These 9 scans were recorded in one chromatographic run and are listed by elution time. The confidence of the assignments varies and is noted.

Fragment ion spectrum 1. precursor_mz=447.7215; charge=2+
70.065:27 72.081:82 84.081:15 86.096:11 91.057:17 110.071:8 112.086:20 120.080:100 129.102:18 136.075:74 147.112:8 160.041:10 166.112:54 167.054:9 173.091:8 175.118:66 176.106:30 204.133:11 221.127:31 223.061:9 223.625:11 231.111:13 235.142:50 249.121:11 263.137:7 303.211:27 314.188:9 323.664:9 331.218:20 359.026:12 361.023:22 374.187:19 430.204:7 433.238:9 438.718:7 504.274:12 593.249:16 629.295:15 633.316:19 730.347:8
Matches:
#1 FTAEDRR - 80%
#2 other - 20%
Ion assignments:
- y1, 175.118
- y2, 331.218
- y5++, 323.664
- y6++, 374.187
- b2, 249.121
- y2-NH3, 314.188
- y5-NH3, 629.295
- y6-NH3, 730.347
- b2-H2O, 231.111
- a2, 221.127
- precursor-H2O++, 438.718
- imm(R-NH3), 112.086
- imm(F), 120.080

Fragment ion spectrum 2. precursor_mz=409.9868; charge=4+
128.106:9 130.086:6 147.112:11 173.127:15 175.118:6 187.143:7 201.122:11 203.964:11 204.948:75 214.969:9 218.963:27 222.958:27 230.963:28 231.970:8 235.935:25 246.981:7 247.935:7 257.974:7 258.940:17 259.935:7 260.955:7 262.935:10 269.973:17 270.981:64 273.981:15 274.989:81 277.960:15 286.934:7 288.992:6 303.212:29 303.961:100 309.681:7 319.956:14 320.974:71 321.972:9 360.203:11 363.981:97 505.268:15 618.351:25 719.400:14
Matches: no reliable match

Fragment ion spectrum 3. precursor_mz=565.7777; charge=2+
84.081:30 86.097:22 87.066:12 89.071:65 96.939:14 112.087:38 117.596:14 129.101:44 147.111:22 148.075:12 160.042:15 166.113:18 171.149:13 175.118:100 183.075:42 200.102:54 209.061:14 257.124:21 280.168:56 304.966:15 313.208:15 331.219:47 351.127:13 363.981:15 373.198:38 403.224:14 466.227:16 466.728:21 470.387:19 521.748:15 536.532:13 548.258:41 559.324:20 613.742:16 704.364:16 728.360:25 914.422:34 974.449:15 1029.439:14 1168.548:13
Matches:
#1 AQGEADVERR - 95%
Ion assignments:
- y1, 175.118
- y2, 331.219
- y4, 559.324
- y6++, 373.198
- y8++, 466.227
- b2, 200.102
- b3, 257.124
- y2-H2O, 313.208
- y6-NH3, 728.360
- y8-NH3, 914.422
- y9-NH3++, 521.748
- b2-NH3, 183.075
- imm(R-NH3), 112.087

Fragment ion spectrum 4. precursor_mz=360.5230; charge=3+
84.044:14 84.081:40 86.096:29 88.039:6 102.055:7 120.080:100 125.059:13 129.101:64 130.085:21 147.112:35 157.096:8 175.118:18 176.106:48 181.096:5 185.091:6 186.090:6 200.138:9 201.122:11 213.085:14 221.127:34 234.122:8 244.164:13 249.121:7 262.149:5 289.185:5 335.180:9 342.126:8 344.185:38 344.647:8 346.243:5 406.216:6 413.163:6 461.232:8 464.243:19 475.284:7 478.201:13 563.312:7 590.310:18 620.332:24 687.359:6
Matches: not identified

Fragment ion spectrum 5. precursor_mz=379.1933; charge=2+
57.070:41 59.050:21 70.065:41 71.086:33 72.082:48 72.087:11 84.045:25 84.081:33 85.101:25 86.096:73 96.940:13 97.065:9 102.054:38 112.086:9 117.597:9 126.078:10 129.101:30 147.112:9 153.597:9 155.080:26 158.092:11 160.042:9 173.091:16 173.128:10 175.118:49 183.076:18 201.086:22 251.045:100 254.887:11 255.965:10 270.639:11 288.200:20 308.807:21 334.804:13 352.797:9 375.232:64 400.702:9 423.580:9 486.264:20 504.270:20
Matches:
#1 [Gln->pyro-Glu]-QAAESIR - 85%
#2 other - 15%
Ion assignments:
- y1, 175.118
- y2, 288.200
- y3, 375.232
- y4, 504.270
- b2, 183.076
- y1-NH3, 158.092
- y4-H2O, 486.264
- a1, 84.045
- a2, 155.080
- imm(L/I), 86.096
- imm(E), 102.054
- imm(R-NH3), 112.086

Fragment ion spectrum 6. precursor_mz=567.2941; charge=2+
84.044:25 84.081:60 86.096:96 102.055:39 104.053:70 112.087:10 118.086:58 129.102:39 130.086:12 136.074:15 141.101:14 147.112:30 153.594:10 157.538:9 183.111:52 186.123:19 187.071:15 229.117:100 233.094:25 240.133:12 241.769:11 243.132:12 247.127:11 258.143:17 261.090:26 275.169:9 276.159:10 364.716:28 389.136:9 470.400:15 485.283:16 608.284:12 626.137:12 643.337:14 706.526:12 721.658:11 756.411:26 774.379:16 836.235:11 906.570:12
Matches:
#1 KKEQEIMEV - 70%
#2 other - 30%
Ion assignments:
- y1, 118.086
- y2, 247.127
- b5, 643.337
- b6, 756.411
- y2-H2O, 229.117
- imm(E-H2O), 84.044
- imm(K-NH3), 84.081
- imm(L/I), 86.096
- imm(E), 102.055
- imm(M), 104.053

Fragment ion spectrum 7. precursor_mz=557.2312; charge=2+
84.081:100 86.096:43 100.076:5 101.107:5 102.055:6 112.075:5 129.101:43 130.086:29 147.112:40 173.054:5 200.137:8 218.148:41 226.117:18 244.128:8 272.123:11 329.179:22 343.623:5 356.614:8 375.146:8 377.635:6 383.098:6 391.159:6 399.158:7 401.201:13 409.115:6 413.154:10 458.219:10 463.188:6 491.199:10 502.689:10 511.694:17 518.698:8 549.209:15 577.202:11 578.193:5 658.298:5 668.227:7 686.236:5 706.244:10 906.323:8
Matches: not identified

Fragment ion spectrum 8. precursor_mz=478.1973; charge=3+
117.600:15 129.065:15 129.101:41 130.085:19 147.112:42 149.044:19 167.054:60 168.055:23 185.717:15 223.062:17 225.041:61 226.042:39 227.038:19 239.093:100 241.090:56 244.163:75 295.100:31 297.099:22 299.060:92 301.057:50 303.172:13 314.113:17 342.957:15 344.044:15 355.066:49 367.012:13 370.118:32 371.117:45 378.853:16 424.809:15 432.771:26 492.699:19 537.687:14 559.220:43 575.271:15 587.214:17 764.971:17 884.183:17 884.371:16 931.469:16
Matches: none found

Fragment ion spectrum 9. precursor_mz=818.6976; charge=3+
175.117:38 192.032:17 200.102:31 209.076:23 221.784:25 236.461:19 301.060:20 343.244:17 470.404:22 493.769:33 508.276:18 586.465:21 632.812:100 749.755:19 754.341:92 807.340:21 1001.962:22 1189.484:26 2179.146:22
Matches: no peptide assigned

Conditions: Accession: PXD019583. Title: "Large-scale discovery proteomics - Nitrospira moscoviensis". The material is from Nitrospira moscoviensis. The enzyme used for digestion was trypsin. Instrument used: Q Exactive.